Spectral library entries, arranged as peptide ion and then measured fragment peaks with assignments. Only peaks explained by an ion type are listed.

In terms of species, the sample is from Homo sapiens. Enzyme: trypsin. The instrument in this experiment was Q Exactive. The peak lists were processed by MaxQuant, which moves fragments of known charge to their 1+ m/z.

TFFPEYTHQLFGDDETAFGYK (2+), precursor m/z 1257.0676
191.118 = 2 internal-AF-CO
199.108 = 16 internal-PE-CO
219.113 = 2 internal-AF
221.129 = 100 a2
227.102 = 38 internal-PE
239.114 = 8 internal-TH
245.128 = 4 internal-FP
249.123 = 61 b2
266.126 = 2 internal-HQ
276.135 = 3 internal-AFG
310.176 = 25 y2
367.203 = 42 y3
374.174 = 4 internal-FPE
378.180 = 4 b3-H2O
379.211 = 3 internal-HQL
390.166 = 26 internal-PEY
435.150 = 4 internal-FGDD
480.259 = 3 internal-THQL
491.212 = 10 internal-PEYT
514.269 = 55 y4
530.233 = 4 internal-YTHQ
585.303 = 20 y5
628.274 = 17 internal-PEYTH
686.352 = 15 y6
756.333 = 19 internal-PEYTHQ
767.334 = 3 b6-H2O
815.396 = 17 y7
930.426 = 11 y8
1023.470 = 9 b8
1045.435 = 10 y9
1102.463 = 30 y10
1151.516 = 6 b9
1249.547 = 23 y11
1362.627 = 22 y12
1473.672 = 5 y13-NH3
1627.731 = 5 y14
Probability: 0.99